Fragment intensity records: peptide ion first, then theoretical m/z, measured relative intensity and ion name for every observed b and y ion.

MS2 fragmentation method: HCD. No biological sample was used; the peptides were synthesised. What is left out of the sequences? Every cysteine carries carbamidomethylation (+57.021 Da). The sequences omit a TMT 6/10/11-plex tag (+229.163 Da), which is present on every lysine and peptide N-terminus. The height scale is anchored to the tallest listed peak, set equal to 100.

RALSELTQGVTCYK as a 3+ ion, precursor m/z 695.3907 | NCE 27
285.700 1.0 (b3^2)
350.189 13.0 (y3^2)
376.276 29.0 (y1)
393.737 13.0 (b5^2)
400.712 21.0 (y4^2)
450.279 6.0 (b6^2)
500.803 21.0 (b7^2)
539.339 41.0 (y2)
542.787 5.0 (y7^2)
564.832 42.0 (b8^2)
570.393 1.0 (b3)
593.343 78.0 (b9^2)
642.877 100.0 (b10^2)
693.401 48.0 (b11^2)
699.370 43.0 (y3)
773.416 19.0 (b12^2)
786.467 4.0 (b5)
800.417 74.0 (y4)
854.948 5.0 (b13^2)
956.507 22.0 (y6)
1000.599 5.0 (b7)
1084.566 4.0 (y7)
1128.657 5.0 (b8)
1185.679 6.0 (b9)
1284.747 5.0 (b10)

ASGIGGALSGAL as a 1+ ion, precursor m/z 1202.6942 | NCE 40
132.102 2.0 (y1)
203.139 2.0 (y2)
301.207 50.0 (b1)
388.239 48.0 (b2)
445.261 100.0 (b3)
558.345 27.0 (b4)
615.366 30.0 (b5)
672.388 55.0 (b6)
743.425 26.0 (b7)
856.509 6.0 (b8)
943.541 3.0 (b9)
1000.562 2.0 (b10)

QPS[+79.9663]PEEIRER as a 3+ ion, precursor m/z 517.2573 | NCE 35
175.119 23.0 (y1)
230.635 2.0 (y3^2)
287.177 60.0 (y4^2)
304.162 4.0 (y2)
351.698 29.0 (y5^2)
358.229 47.0 (b1)
416.220 1.0 (y6^2)
460.263 2.0 (y3)
464.746 100.0 (y7^2)
573.347 2.0 (y4)
702.389 2.0 (y5)

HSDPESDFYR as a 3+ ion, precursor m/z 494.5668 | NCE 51
175.119 83.0 (y1)
184.118 75.0 (b1^2)
227.634 17.0 (b2^2)
285.148 32.0 (b3^2)
338.182 18.0 (y2)
367.229 100.0 (b1)
454.261 22.0 (b2)
485.251 50.0 (y3)
569.288 69.0 (b3)
600.278 7.0 (y4)
687.310 14.0 (y5)
816.352 6.0 (y6)
913.405 2.0 (y7)

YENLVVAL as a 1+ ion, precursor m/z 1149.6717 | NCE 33
393.234 15.0 (b1)
522.276 24.0 (b2)
636.319 53.0 (b3)
749.403 89.0 (b4)
848.472 100.0 (b5)
947.540 51.0 (b6)
1018.577 20.0 (b7)

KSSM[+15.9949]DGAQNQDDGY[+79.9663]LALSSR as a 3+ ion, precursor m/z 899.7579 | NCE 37
175.119 40.0 (y1)
262.151 23.0 (y2)
294.218 10.0 (b1^2)
337.734 6.0 (b2^2)
349.183 66.0 (y3)
381.250 14.0 (b3^2)
454.767 10.0 (b4^2)
462.267 36.0 (y4)
512.281 100.0 (b5^2)
533.304 38.0 (y5)
540.792 14.0 (b6^2)
576.310 17.0 (b7^2)
587.428 18.0 (b1)
640.339 23.0 (b8^2)
646.388 29.0 (y6)
697.361 17.0 (b9^2)
761.390 8.0 (b10^2)
818.904 10.0 (b11^2)
876.417 9.0 (b12^2)
889.418 8.0 (y7)
904.928 7.0 (b13^2)
946.439 96.0 (y8)
1023.555 7.0 (b5)
1026.443 10.0 (b14^2)
1061.466 40.0 (y9)
1151.613 5.0 (b7)
1176.493 32.0 (y10)
1262.077 4.0 (b19^2)
1418.595 13.0 (y12)
1674.712 21.0 (y15)

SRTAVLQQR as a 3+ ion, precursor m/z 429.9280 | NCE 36
175.119 100.0 (y1)
237.155 24.0 (b2^2)
287.679 5.0 (b3^2)
303.178 19.0 (y2)
317.202 9.0 (b1)
323.198 11.0 (b4^2)
372.732 34.0 (b5^2)
429.274 54.0 (b6^2)
431.236 38.0 (y3)
493.303 32.0 (b7^2)
544.320 98.0 (y4)
557.333 55.0 (b8^2)
643.389 36.0 (y5)
645.388 5.0 (b4)
714.426 27.0 (y6)
744.457 16.0 (b5)
815.473 29.0 (y7)
857.541 12.0 (b6)
985.599 4.0 (b7)

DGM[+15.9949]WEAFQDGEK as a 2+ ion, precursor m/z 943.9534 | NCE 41
345.197 57.0 (b1)
376.276 65.0 (y1)
402.219 45.0 (b2)
505.318 11.0 (y2)
549.254 9.0 (b3)
562.340 100.0 (y3)
677.367 21.0 (y4)
735.333 2.0 (b4)
805.425 13.0 (y5)
864.376 5.0 (b5)
935.413 2.0 (b6)
952.494 13.0 (y6)
1023.531 12.0 (y7)
1152.573 6.0 (y8)
1338.653 3.0 (y9)

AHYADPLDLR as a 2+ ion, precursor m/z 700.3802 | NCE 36
175.119 33.0 (y1)
288.203 100.0 (y2)
301.207 17.0 (b1)
394.200 7.0 (b5^2)
403.230 2.0 (y3)
438.266 18.0 (b2)
442.727 2.0 (b6^2)
499.269 1.0 (b7^2)
550.280 1.0 (y9^2)
556.782 5.0 (b8^2)
601.330 11.0 (b3)
613.367 73.0 (y5)
672.367 9.0 (b4)
787.394 51.0 (b5)
799.431 2.0 (y7)
962.494 2.0 (y8)
997.530 1.0 (b7)
1099.553 3.0 (y9)
1112.557 10.0 (b8)
1225.641 2.0 (b9)

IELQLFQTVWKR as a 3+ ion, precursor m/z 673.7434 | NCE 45
175.119 42.0 (y1)
266.692 1.0 (y2^2)
343.254 37.0 (b1)
359.732 2.0 (y3^2)
409.266 3.0 (y4^2)
459.790 2.0 (y5^2)
472.297 88.0 (b2)
523.819 2.0 (y6^2)
532.377 5.0 (y2)
585.381 61.0 (b3)
597.353 3.0 (y7^2)
653.895 3.0 (y8^2)
713.440 100.0 (b4)
717.925 3.0 (y9^2)
718.456 11.0 (y3)
774.467 3.0 (y10^2)
817.525 8.0 (y4)
826.524 39.0 (b5)
838.988 3.0 (y11^2)
918.572 12.0 (y5)
923.056 2.0 (b11^2)
973.592 11.0 (b6)
1046.631 11.0 (y6)
1101.651 5.0 (b7)
1193.699 16.0 (y7)
1202.698 2.0 (b8)
1306.783 10.0 (y8)
1434.842 5.0 (y9)
1547.926 2.0 (y10)
1676.969 1.0 (y11)